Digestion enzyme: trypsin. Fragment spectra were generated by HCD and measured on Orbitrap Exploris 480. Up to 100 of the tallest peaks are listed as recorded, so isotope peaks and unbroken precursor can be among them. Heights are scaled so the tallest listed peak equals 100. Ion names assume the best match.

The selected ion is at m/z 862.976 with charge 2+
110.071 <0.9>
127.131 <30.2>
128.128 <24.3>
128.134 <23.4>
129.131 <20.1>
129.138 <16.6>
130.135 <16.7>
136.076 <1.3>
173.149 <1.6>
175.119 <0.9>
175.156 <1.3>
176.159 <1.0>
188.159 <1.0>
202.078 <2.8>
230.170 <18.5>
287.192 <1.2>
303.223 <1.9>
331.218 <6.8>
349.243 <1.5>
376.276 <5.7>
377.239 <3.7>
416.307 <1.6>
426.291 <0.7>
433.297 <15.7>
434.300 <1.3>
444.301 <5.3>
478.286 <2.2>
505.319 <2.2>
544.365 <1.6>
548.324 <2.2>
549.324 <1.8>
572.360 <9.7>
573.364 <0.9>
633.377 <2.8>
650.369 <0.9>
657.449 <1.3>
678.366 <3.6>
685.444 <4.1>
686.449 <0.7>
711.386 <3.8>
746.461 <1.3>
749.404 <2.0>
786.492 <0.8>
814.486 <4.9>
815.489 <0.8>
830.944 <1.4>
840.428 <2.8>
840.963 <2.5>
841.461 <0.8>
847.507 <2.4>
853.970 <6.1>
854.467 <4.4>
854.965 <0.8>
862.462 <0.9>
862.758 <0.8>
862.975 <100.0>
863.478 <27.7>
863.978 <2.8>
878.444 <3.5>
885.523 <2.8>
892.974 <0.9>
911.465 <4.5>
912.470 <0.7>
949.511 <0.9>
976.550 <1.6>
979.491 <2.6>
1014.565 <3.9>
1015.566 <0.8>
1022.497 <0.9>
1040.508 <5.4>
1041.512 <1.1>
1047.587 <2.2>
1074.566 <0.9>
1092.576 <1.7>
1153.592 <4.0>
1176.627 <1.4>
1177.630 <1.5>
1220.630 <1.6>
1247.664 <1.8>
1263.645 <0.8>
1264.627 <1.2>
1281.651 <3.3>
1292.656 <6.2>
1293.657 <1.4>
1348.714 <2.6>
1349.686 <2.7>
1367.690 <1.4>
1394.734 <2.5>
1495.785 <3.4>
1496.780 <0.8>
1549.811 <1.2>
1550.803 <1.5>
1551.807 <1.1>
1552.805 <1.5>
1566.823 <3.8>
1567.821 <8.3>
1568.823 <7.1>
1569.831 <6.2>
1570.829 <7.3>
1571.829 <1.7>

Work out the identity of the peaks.
| m/z | ion |
|---|---|
| 862.975 | parent++ |
| 127.131 | reporter ion |
| 863.478 | parent++ 13C |
| 128.128 | reporter ion |
| 128.134 | reporter ion |
| 129.131 | reporter ion |
| 230.170 | intact tag |
| 130.135 | reporter ion |
| 129.138 | reporter ion |
| 433.297 | y2+ |
| 572.360 | b3+ |
| 331.218 | b1+ |
| 1292.656 | b9+ |
| 853.970 | parent-H2O++ |
| 376.276 | y1+ |
| 1040.508 | y7+ |
| 444.301 | b2+ |
| 814.486 | b5+ |
| 911.465 | y6+ |
| 854.467 | parent-H2O++ 13C |
| 685.444 | b4+ |
| 1153.592 | y8+ |
| 1014.565 | b7+ |
| 711.386 | y4+ |
| 1281.651 | y9+ |
| 840.428 | y5+ |
| 885.523 | b6+ |
| 863.978 | parent++ 13C2 |
| 1349.686 | b10+ |
| 1394.734 | y10+ |
| 548.324 | y3+ |
| 303.223 | a1+ |
| 416.307 | a2+ |
| 544.365 | a3+ |
| 1177.630 | b8+ |
| 1293.657 | b9+ 13C |
| 136.076 | Y immonium |
| 657.449 | a4+ |
| 434.300 | y2+ 13C |
| 1264.627 | y9-NH3+ |
| 1041.512 | y7+ 13C |
| 573.364 | b3+ 13C |
| 1022.497 | y7-H2O+ |
| 786.492 | a5+ |
| 815.489 | b5+ 13C |
| 854.965 | parent-H2O++ 13C2 |
| 1263.645 | y9-H2O+ |
| 1015.566 | b7+ 13C |
| 912.470 | y6+ 13C |
| 426.291 | b2-H2O+ |
| 686.449 | b4+ 13C |

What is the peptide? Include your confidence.
1. [TMT6plex]-TIQIEAEYDGK[TMT6plex]: 0.99

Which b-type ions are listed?
b1, b2, b3, b4, b5, b6, b7, b8, b9 and b10.

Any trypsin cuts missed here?
No, none.

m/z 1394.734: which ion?
The identity of the m/z 1394.734 peak is y10+: the last 10 residues (IQIEAEYDGK), charge 1+.

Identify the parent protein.
Phosphoribosylformylglycinamidine synthase (AOB46_01365, A0A0N0ZWB6, Chryseobacterium indologenes), residues 293 to 303; the same sequence is also encoded elsewhere (other genes: 4).